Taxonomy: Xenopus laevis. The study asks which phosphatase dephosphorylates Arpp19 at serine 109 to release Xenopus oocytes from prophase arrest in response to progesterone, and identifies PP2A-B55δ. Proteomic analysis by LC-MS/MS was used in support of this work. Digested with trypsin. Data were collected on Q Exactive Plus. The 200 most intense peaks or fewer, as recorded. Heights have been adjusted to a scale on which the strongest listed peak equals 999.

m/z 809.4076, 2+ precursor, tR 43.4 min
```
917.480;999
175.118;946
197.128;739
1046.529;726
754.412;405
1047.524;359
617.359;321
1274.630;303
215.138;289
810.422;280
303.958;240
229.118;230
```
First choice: LTEDLEYHTLLDR
ID confidence: very high
PTMs: none; Monoisotopic mass: 1616.8046 Da; Error: -2.4 ppm; Matched intensity: 91%; Order taken from the database: L1-T2, D4-L5, T9-D12
Fragment annotation: 175.12 (y1) | 617.36 (y5) | 754.41 (y6) | 917.48 (y7) | 1046.53 (y8) | 1274.63 (y10) | 215.14 (b2) | 197.13 (b2-H2O) | 229.12 (DL internal) | 1047.52 (y8 isotope)